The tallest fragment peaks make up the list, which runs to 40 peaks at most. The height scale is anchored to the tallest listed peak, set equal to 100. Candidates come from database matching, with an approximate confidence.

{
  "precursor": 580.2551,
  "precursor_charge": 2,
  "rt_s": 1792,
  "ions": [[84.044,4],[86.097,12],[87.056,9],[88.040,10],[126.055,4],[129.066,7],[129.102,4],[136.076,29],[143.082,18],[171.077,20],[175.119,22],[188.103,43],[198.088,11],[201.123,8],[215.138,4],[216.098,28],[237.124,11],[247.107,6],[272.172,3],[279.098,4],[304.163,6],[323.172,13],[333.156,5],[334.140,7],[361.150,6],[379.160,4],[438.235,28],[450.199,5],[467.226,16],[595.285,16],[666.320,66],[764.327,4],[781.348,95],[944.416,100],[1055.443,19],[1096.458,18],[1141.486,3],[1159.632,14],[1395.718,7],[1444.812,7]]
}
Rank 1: NTYDAQYER - secure
Mods: none
Elemental formula: C49H70N14O19
Precursor mass error: +1.3 ppm
Explained intensity: 69%
Taxon: Homo sapiens
Precursor neutral mass: 1158.496 Da
Order not shown by the fragments: N1-T2
Assigned peaks:
175.12 y1
304.16 y2
467.23 y3
595.29 y4
666.32 y5
781.35 y6
944.42 y7
216.10 b2
379.16 b3
450.20 y3-NH3
764.33 y6-NH3
198.09 b2-H2O
361.15 b3-H2O
87.06 a1
188.10 a2
279.10 int(YD)
84.04 immonium E-H2O
88.04 immonium D
136.08 immonium Y

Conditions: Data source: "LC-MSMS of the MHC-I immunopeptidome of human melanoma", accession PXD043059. The origin of the sample is Homo sapiens. Sample details: extract: MHC class I immunoprecipitated peptides. These are peptides measured without any protease digest. Analysis was carried out on orbitrap.